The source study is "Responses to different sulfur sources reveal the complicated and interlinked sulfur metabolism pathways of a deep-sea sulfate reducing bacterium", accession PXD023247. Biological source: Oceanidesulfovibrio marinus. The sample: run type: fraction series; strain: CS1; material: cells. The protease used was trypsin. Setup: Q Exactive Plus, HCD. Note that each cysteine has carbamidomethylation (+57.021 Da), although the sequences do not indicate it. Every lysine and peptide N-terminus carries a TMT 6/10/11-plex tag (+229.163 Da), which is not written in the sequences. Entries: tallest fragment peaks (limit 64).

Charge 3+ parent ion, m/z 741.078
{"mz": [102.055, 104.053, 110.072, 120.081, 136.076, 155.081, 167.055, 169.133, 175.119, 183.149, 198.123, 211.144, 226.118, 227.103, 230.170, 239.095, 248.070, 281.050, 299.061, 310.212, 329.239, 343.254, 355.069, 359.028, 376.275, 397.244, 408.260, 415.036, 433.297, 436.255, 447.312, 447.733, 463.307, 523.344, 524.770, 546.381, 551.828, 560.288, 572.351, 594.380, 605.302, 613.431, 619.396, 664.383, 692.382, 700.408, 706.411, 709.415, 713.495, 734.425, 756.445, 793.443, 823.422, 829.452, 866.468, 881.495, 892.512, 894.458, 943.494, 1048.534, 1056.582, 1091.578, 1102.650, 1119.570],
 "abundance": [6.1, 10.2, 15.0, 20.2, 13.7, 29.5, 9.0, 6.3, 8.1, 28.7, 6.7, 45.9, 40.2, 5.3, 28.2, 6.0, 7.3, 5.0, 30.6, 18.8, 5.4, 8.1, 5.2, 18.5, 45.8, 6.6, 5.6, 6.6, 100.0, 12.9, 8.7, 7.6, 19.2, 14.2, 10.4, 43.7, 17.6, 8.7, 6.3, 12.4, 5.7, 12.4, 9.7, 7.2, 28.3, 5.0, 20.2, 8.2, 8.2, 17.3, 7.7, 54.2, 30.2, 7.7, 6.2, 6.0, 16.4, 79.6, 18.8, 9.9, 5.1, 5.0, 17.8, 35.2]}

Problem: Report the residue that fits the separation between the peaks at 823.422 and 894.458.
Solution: The gap amounts to 71.036; the matching residue is alanine (A) at residue mass 71.037.

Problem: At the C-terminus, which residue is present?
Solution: Residue: lysine (K).

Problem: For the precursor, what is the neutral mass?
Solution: The m/z less the proton mass (1.00728), all multiplied by 3, is 2220.212 Da.

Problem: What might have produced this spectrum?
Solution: LYADMAPGAPLVSCIGK (secure, 99%)

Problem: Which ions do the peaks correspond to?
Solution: y2 433.297; b6 894.458; y5 793.443; PL internal 211.144; y1 376.275; y3 546.381; APG internal 226.118; b9 1119.570; b5 823.422; PG internal 155.081; PL-CO internal 183.149; b4 692.382; cleaved tag 230.170; y4 706.411; PLV internal 310.212; y8 1102.650; y8(2+) 551.828; y6 892.512; Y immonium 136.076; PGAPL internal 436.255; M immonium 104.053; b8 1048.534; b1 343.254; SC internal 248.070; y11(2+) 664.383; PLVS internal 397.244; a6 866.468; a9 1091.578

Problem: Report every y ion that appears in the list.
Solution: y1, y2, y3, y4, y5, y6, y8 and y11.

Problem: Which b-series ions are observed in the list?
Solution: b1, b4, b5, b6, b8 and b9.

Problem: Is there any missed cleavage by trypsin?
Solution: The peptide contains none.